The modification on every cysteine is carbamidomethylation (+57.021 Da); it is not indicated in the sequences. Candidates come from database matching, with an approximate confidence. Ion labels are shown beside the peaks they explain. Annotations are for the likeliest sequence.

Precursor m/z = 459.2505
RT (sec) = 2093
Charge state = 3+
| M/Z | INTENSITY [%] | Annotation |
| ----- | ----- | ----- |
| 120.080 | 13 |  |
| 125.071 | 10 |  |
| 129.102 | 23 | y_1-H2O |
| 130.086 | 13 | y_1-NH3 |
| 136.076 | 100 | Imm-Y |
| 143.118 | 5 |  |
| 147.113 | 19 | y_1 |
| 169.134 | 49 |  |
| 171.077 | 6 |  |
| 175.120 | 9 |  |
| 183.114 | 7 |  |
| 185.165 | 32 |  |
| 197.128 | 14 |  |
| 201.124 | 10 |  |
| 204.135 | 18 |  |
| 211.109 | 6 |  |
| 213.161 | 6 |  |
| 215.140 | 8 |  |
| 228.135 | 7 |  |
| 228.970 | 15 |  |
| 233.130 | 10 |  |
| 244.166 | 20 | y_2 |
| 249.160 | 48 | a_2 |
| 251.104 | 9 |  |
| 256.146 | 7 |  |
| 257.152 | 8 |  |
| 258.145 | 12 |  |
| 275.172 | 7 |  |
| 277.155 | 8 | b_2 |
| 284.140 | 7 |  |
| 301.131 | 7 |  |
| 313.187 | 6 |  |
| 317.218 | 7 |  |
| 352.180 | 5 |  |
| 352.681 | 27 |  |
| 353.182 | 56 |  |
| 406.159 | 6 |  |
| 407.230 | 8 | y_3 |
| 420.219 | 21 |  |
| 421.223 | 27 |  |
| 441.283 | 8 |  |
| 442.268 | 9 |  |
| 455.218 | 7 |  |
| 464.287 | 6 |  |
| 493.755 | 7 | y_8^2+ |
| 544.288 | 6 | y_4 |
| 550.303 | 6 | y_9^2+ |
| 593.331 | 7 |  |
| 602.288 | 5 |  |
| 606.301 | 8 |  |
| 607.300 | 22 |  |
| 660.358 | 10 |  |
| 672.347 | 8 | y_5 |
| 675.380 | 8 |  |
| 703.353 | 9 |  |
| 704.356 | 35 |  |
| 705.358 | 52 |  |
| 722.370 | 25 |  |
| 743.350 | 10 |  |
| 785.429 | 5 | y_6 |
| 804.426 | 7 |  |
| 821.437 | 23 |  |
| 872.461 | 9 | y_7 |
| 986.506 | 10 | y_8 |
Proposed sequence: LYLNSLQHYPK (0.99)
Mods: none
Precursor mass error: +0.1 ppm
Share of listed intensity explained: 30%
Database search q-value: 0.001
Measured neutral mass: 1374.730 Da

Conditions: Sample details: organism: Metallosphaera javensis; material: whole cells; treatment: none (host monoculture). The digestion used trypsin. Instrument used: Orbitrap Exploris 480. Fragmentation used: HCD.